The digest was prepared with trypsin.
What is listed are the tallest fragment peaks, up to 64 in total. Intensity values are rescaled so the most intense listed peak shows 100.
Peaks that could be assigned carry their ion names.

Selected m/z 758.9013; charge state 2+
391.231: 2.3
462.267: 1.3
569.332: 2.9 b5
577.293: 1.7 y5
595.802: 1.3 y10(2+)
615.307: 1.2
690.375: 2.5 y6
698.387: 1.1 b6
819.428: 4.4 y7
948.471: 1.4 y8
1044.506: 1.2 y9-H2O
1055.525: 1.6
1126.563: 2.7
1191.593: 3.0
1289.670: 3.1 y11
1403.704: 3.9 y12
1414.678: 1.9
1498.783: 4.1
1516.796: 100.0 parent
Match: INVKNEELEAMVK (high)
Chemical formula: C65H113N17O22S
Mass error: -5.7 ppm
Share of listed intensity explained: 87%
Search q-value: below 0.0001
Protein match: Myosin regulatory light chain 10 (MYL10, Q9BUA6)
Protein positions: 119-131
Residues whose order the peaks leave open: K4-N5, E9-K13